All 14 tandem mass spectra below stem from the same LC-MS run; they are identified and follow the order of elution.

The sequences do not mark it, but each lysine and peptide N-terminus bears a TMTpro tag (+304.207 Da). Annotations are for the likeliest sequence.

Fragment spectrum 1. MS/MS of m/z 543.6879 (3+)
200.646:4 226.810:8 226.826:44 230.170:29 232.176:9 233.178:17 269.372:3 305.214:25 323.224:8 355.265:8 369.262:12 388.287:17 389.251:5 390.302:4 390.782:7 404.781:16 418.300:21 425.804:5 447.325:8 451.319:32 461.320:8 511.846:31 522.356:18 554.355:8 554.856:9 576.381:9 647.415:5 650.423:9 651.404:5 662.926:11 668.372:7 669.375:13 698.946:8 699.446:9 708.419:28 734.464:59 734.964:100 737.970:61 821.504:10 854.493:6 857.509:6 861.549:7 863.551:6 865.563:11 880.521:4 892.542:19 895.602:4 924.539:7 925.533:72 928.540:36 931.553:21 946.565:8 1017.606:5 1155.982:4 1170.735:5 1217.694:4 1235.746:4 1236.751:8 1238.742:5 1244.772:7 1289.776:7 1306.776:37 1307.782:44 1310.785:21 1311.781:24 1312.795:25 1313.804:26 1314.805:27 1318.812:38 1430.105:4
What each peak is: intact tag 305.214, b1²⁺ 369.262, b2²⁺ 404.781, y1 451.319, b3²⁺ 461.320, y2 522.356, b5²⁺ 554.355, b5²⁺ M+1 554.856, y3 651.404, y4 708.419, y5 821.504, y6 892.542
Candidate peptides:
#1 KAIGEAK (90%)
Bonds covered: 6 of 6
Stretches of unproven order: none

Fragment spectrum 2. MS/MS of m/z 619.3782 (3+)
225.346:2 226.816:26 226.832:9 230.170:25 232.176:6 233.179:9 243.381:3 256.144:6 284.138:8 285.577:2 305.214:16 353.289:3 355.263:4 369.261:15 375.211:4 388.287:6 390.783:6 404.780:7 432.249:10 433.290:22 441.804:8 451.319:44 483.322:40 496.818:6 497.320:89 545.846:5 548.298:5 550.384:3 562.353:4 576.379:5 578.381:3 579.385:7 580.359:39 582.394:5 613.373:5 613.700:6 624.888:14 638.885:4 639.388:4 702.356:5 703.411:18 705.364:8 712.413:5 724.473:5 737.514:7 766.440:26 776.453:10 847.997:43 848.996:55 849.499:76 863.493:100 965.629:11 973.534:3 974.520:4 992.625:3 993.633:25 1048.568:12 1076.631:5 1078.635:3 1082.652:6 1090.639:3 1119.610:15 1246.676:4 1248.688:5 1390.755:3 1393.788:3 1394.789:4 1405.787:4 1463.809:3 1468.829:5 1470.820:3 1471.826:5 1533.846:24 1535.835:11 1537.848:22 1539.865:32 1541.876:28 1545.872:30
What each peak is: int PW-CO 256.144, int PW 284.138, intact tag 305.214, b1²⁺ 369.261, y3-NH3²⁺ 375.211, b2²⁺ 404.780, y4²⁺ 432.249, b3²⁺ 433.290, y1 451.319, b4²⁺ 497.320, b5²⁺ 545.846, y2-H2O 562.353, y2 580.359, p-H2O³⁺ 613.373, p-NH3³⁺ 613.700, b6²⁺ 638.885, b6²⁺ M+1 639.388, b7²⁺ 703.411, b1 737.514, y3 766.440, y4 863.493, y5-H2O 973.534, y5-NH3 974.520, b4 993.633, y6 1048.568, y7 1119.610
Candidate peptides:
#1 KAGQPWEK (99%)
Bonds covered: 7 of 7
Stretches of unproven order: none

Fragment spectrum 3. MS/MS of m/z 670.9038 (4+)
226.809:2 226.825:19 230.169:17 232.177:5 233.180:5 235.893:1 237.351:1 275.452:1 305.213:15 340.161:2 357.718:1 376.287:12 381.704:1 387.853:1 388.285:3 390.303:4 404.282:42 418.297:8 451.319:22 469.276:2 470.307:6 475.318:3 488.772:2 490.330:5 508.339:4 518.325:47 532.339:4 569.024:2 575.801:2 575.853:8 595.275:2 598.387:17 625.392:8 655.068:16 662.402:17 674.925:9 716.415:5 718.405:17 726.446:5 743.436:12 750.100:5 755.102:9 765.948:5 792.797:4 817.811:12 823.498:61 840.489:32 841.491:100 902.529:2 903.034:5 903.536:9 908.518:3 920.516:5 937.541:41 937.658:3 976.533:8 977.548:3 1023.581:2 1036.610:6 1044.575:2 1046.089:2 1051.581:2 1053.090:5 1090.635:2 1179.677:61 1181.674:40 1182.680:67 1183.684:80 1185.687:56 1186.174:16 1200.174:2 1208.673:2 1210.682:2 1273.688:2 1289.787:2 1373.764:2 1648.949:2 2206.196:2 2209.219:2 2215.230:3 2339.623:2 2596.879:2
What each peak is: intact tag 305.213, a1 390.303, b1 418.297, y1 451.319, y7²⁺ 488.772, y2-H2O 490.330, y2 508.339, b2 532.339, b10³⁺ 569.024, b5²⁺ 575.853, b6²⁺ 625.392, y13³⁺ 655.068, b7²⁺ 674.925, y11²⁺ 716.415, b4 718.405, y16³⁺ 755.102, y12²⁺ 765.948, y7 976.533
Candidate peptides:
#1 INADKVVVTRPGGEQGK (90%)
Bonds covered: 9 of 16
Stretches of unproven order: A3-D4, V8-R10, P11-Q15

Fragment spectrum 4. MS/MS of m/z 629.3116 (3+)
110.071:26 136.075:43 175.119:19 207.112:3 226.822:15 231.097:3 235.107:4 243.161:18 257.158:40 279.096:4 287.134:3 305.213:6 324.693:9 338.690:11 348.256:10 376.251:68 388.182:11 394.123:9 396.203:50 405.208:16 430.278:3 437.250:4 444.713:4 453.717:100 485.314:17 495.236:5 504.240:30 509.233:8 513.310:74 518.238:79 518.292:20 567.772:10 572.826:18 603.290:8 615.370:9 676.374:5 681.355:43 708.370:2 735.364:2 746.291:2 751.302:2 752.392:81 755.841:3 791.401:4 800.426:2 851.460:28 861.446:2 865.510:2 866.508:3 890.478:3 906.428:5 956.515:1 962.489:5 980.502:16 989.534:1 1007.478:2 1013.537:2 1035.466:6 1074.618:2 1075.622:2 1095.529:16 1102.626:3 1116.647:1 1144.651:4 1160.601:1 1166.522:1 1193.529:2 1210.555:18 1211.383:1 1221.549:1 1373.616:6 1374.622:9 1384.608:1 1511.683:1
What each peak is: immonium H 110.071, immonium Y 136.075, y1 175.119, int AY-CO 207.112, int TE 231.097, int AY 235.107, b2²⁺ 257.158, int YD 279.096, y2-NH3 287.134, intact tag 305.213, b3²⁺ 338.690, a1 348.256, b1 376.251, y3-NH3 388.182, int YDD 394.123, b4²⁺ 396.203, y3 405.208, b5-H2O²⁺ 444.713, b5²⁺ 453.717, a2 485.314, b6-H2O²⁺ 509.233, b2 513.310, b6²⁺ 518.238, y4 518.292, b7²⁺ 567.772, b8²⁺ 603.290, b3 676.374, y5 681.355, y6-NH3 735.364, y6 752.392, y12²⁺ 755.841, b4 791.401, y7 851.460, b5 906.428, y8-H2O 962.489, y8 980.502, a6 1007.478, b6 1035.466, y9 1095.529, y10-NH3 1193.529, y10 1210.555, y11 1373.616, y11 M+1 1374.622
Candidate peptides:
#1 AHYDDEVAYITER (99%)
Bonds covered: 11 of 12
Stretches of unproven order: T11-E12

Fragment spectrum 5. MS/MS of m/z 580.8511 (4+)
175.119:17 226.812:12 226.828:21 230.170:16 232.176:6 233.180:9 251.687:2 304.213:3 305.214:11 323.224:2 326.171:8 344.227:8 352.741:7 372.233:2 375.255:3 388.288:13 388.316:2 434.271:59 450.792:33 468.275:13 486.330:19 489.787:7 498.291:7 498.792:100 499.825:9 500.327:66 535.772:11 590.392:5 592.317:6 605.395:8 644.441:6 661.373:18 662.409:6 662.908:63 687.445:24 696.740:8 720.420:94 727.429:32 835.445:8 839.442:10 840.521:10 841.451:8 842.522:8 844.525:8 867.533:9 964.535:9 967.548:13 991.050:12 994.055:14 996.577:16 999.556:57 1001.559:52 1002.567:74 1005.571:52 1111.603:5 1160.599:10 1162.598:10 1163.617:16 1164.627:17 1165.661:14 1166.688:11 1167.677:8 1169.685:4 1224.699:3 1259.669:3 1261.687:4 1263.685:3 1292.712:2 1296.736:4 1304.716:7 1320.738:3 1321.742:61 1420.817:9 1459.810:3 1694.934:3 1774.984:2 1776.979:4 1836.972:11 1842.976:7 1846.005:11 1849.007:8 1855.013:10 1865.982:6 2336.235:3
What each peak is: y1 175.119, y2²⁺ 304.213, intact tag 305.214, int PLD 326.171, y3-NH3²⁺ 344.227, y3²⁺ 352.741, y4²⁺ 434.271, b2²⁺ 450.792, b1 468.275, y5-H2O²⁺ 489.787, y5²⁺ 498.792, b3²⁺ 500.327, y2-NH3 590.392, b5²⁺ 605.395, y8²⁺ 661.373, b6²⁺ 662.908, y3-NH3 687.445, b7²⁺ 727.429, y4 867.533, y5 996.577, y6 1111.603, y8-NH3 1304.716, y8 1321.742, y9 1420.817
Candidate peptides:
#1 YKVPLDEYPKR (99%)
Bonds covered: 9 of 10
Stretches of unproven order: P4-L5

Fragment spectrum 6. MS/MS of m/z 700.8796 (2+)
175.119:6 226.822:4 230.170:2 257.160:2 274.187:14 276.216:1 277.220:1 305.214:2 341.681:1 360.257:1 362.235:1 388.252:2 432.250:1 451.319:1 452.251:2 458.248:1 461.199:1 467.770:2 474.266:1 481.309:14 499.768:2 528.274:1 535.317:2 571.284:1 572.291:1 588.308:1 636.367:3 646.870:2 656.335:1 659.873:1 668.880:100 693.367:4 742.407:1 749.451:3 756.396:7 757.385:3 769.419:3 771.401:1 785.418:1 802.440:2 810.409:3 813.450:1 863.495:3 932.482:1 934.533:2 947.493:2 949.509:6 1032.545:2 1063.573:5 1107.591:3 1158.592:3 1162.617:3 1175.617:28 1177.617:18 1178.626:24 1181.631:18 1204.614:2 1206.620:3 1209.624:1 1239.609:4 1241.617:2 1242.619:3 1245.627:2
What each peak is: y1 175.119, y2-NH3 257.160, y2 274.187, intact tag 305.214, b1 452.251, y4 474.266, b2-CH4SO 535.317, y5-NH3 571.284, y5 588.308, b3-CH4SO 636.367, p-CH4SO²⁺ 668.880, b4-CH4SO 749.451, y7-NH3 785.418, y7 802.440, b4 813.450, b5-CH4SO 863.495, y8-NH3 932.482, b6-CH4SO 934.533, y8 949.509, b7-CH4SO 1063.573
Candidate peptides:
#1 M[Oxidation]FTINAEVR (90%)
Bonds covered: 6 of 8
Stretches of unproven order: T3-I4, A6-E7

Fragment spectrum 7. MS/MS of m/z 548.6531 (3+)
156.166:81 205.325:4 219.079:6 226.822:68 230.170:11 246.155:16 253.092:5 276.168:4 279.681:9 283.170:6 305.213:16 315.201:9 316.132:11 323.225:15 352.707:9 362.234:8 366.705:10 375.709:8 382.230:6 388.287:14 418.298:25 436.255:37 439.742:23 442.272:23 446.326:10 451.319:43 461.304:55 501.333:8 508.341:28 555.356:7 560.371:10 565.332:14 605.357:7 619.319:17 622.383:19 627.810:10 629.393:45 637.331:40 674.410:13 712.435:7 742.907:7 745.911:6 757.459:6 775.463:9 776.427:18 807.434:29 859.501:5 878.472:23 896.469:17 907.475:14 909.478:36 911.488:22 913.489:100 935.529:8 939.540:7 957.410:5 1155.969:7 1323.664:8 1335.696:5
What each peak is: intact tag 305.213, int PAM[Oxidation] 316.132, b1 362.234, y1 451.319, b2 461.304, y2 508.341, y3-NH3 605.357, y3 622.383, b4 629.393, b5-CH4SO 712.435, b5 776.427, b6-CH4SO 859.501
Candidate peptides:
#1 GVPAM[Oxidation]FVNGK (99%)
Bonds covered: 7 of 9
Stretches of unproven order: P3-A4, F6-V7

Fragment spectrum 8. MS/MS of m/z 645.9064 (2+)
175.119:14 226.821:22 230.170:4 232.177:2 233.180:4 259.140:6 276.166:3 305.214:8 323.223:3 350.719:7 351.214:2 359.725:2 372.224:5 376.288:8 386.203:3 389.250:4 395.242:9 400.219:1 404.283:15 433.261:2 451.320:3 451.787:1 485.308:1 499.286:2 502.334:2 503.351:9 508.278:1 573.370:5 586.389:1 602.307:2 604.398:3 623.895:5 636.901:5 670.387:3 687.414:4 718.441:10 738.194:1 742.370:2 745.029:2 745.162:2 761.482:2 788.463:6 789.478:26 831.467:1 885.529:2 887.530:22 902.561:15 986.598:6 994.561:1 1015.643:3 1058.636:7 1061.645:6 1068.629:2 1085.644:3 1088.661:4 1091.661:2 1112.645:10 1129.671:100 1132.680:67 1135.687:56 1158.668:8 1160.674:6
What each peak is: y1 175.119, y2-NH3 259.140, y2 276.166, intact tag 305.214, y3-NH3 372.224, a1 376.288, int VTNA 386.203, y3 389.250, int TNAL 400.219, b1 404.283, y4-NH3 485.308, y4 502.334, b2 503.351, y5 573.370, b3-H2O 586.389, b3 604.398, p-H2O²⁺ 636.901, y6-NH3 670.387, y6 687.414, b4 718.441, a5 761.482, y7 788.463, b5 789.478, b6-NH3 885.529, y8 887.530, b6 902.561, b7 1015.643
Candidate peptides:
#1 VVTNALLTR (99%)
Bonds covered: 8 of 8
Stretches of unproven order: none

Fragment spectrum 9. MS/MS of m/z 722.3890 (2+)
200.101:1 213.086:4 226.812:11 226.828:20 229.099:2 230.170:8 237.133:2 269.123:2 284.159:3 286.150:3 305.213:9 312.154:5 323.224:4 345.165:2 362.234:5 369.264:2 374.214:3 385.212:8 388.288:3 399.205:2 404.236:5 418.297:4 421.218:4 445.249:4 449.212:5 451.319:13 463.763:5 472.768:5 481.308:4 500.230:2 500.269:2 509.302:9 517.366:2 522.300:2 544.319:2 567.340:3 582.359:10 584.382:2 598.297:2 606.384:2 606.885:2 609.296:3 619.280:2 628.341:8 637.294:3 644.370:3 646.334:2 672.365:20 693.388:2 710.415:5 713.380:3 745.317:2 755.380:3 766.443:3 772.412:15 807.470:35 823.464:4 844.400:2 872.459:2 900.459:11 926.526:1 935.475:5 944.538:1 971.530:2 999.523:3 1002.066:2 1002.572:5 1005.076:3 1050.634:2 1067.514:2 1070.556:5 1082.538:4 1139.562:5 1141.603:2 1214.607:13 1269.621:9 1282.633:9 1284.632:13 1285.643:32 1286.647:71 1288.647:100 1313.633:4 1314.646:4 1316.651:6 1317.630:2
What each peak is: y2-NH3 286.150, intact tag 305.213, b1 362.234, y3 374.214, y4 445.249, a2 481.308, b2 509.302, y5 544.319, a3 644.370, b3 672.365, p-H2O²⁺ 713.380, y7-NH3 755.380, y7 772.412, a5 872.459, b5 900.459, y8 935.475, a6 971.530, b6 999.523, b7 1070.556, y9 1082.538, b8 1141.603
Candidate peptides:
#1 GFYPMVAAQR (99%)
Bonds covered: 7 of 9
Stretches of unproven order: P4-M5, Q9-R10

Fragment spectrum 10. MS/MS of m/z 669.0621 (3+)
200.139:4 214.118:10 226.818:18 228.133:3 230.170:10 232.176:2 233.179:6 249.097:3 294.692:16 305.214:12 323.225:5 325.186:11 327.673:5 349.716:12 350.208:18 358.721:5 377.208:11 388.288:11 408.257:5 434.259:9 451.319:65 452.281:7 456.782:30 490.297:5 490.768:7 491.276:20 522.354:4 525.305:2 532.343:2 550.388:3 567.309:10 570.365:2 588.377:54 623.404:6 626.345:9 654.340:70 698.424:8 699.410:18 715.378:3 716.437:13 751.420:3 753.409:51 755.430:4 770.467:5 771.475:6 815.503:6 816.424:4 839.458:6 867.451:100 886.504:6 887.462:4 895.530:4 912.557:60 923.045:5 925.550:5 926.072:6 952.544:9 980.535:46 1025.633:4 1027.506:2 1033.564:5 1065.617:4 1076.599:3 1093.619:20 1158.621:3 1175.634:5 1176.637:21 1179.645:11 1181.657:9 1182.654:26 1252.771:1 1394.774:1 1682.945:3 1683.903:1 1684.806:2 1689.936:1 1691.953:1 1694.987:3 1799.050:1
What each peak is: int NL-CO 200.139, int VN 214.118, int NL 228.133, y2²⁺ 294.692, intact tag 305.214, int PVQ 325.186, y3-NH3²⁺ 350.208, y3²⁺ 358.721, y4²⁺ 408.257, b1 434.259, y1 451.319, y5²⁺ 456.782, b2 491.276, y2-H2O 570.365, y2 588.377, a3 626.345, b3 654.340, y3-H2O 698.424, y3-NH3 699.410, y3 716.437, b4 753.409, y4 815.503, a5 839.458, b5 867.451, y5-NH3 895.530, y5 912.557, a6 952.544, b6 980.535, y6 1025.633, a7 1065.617, b7-NH3 1076.599, b7 1093.619, y8 1252.771
Candidate peptides:
#1 EGYVNLLPVQHK (99%)
Bonds covered: 11 of 11
Stretches of unproven order: none

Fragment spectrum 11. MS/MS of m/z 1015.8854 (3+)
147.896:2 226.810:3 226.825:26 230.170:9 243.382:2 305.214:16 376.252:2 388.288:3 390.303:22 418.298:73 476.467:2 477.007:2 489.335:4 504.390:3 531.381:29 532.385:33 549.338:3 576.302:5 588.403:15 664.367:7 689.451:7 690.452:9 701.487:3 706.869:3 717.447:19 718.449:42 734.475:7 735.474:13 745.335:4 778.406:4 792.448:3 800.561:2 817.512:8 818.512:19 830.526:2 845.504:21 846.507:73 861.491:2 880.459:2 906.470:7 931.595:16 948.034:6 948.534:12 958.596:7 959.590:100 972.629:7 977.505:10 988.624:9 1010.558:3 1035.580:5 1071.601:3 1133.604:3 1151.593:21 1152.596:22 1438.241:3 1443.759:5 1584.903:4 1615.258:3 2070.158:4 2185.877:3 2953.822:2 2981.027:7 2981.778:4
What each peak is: intact tag 305.214, a1 390.303, b1 418.298, b2 549.338, y11²⁺ 576.302, b3 664.367, b4 778.406, y12²⁺ 792.448, b5 906.470, b12²⁺ 948.034, b12²⁺ M+1 948.534, b6 977.505, y11 1151.593, y11 M+1 1152.596
Candidate peptides:
#1 LMDNQAPTTSVKPPSGPNGAWLR (90%)
Bonds covered: 8 of 22
Stretches of unproven order: P7-V11, P13-R23

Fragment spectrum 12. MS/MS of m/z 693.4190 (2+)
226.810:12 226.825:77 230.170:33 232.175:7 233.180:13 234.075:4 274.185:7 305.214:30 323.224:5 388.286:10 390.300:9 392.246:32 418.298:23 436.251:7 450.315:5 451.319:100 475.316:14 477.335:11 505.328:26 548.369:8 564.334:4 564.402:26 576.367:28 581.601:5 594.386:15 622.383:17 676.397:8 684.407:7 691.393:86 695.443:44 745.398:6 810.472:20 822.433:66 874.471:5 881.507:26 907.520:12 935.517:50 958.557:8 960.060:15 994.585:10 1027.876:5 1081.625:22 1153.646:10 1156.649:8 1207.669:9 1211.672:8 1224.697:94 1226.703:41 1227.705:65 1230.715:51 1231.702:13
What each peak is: intact tag 305.214, b1 392.246, y1 451.319, a2 477.335, b2 505.328, a3 548.369, y2 564.402, b3 576.367, p-H2O²⁺ 684.407, b4 691.393, y3 695.443, y4 810.472, b5 822.433, y5 881.507, a6 907.520, b6 935.517, y6 994.585
Candidate peptides:
#1 SLADMIK (99%)
Bonds covered: 6 of 6
Stretches of unproven order: none

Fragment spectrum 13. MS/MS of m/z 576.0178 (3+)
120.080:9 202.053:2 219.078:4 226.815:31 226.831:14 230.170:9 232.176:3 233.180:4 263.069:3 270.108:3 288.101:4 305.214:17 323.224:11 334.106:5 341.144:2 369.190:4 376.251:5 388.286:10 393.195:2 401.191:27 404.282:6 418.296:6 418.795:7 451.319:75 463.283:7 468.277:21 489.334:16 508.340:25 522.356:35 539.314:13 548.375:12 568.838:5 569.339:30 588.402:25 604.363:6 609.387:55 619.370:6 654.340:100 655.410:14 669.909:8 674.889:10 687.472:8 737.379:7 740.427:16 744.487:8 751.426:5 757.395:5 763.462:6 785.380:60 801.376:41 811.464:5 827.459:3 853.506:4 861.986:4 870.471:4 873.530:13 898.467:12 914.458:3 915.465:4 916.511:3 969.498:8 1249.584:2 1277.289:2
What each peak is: immonium F 120.080, intact tag 305.214, b1 376.251, y1 451.319, b2 489.334, y2 508.340, b3 588.402, y3 655.410, b4 687.472, b5 744.487, y5 853.506, b6 873.530
Candidate peptides:
#1 ALVVGEPTFGK (99%)
Bonds covered: 9 of 10
Stretches of unproven order: P7-T8
Apparently also in the isolation window: YADM[Oxidation]LAMSAK, 3+, precursor 575.64. Ions: y2 522.356, b2 539.314, y3 609.387, b3 654.340, y4 740.427, b4 801.376, y5 811.464, b5 914.458

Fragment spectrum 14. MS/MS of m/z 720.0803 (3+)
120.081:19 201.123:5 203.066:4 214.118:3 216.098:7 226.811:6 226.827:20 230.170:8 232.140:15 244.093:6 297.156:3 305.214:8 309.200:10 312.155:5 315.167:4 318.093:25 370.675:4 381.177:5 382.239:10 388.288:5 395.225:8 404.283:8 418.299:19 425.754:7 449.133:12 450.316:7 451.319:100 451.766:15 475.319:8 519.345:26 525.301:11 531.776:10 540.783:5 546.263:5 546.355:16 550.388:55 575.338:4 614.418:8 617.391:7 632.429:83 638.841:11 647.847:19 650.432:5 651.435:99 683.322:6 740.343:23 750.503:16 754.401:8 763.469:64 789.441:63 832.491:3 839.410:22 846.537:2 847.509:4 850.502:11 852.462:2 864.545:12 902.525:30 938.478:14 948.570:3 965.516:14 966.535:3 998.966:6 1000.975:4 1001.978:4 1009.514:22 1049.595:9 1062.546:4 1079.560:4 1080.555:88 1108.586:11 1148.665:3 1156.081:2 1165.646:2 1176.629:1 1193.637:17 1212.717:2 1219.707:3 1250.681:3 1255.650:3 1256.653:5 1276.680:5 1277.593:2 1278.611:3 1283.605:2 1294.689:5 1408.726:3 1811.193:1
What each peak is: int VT 201.123, int SD 203.066, int NV 214.118, int TN 216.098, int TNV-H2O 297.156, intact tag 305.214, int TNV 315.167, int SDD 318.093, b1 418.299, int MSDD 449.133, y1 451.319, b2 519.345, y2 550.388, b3-H2O 614.418, b3 632.429, y3 651.435, y4 750.503, b4 763.469, b5-H2O 832.491, y5-H2O 846.537, b5 850.502, y5 864.545, y6-NH3 948.570, b7-H2O 1062.546, b7 1080.555, a8 1165.646, b8 1193.637, b9-H2O 1276.680, b9 1294.689, b10 1408.726
Candidate peptides:
#1 LTLMSDDLTNVTVK (99%)
Bonds covered: 12 of 13
Stretches of unproven order: none
Apparently also in the isolation window: VAAAGDLFVAVVGHQADGR, 3+, precursor 719.73. Ions: y2 232.140, b2 475.319, y5 546.263, b3 546.355, b4 617.391, y6 683.322, y7 740.343, b6 789.441, y8 839.410, b7 902.525, y9 938.478, y10 1009.514, b8 1049.595, y11 1108.586, b9 1148.665, b10 1219.707, y12 1255.650

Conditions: Cleaved with trypsin. Which instrument? Orbitrap Fusion Lumos.